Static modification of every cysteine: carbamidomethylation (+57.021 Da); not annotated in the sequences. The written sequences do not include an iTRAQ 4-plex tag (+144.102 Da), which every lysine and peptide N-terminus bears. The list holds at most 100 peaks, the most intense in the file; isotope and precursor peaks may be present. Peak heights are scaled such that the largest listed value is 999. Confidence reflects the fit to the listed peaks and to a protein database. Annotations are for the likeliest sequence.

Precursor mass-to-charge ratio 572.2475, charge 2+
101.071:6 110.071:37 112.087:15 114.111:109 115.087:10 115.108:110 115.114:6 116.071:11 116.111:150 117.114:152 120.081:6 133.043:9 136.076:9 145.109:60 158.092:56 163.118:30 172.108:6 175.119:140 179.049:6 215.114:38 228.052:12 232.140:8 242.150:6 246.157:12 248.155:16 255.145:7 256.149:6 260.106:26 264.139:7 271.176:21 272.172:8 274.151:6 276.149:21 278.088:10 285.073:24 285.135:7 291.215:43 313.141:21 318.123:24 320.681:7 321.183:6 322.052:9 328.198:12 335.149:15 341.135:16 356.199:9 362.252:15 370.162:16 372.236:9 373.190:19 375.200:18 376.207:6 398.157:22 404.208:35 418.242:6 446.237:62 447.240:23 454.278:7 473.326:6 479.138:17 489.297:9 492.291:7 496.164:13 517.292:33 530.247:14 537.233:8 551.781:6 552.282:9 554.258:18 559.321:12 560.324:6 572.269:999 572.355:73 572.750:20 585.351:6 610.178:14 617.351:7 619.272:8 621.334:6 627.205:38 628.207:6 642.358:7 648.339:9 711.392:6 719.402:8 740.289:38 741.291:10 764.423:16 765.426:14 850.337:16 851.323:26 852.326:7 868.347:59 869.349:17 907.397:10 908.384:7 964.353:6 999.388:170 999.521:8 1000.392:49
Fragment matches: none made
Putative peptide: no reliable match

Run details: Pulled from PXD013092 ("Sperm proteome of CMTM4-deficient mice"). Sample species: Mus musculus. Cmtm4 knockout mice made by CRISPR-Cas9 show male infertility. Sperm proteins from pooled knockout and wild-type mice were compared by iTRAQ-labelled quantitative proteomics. Conditions of this sample: material: sperm; itraq mix: Cmtm4 knockout and wild type. The protease here was trypsin. The instrument in this experiment was Q Exactive.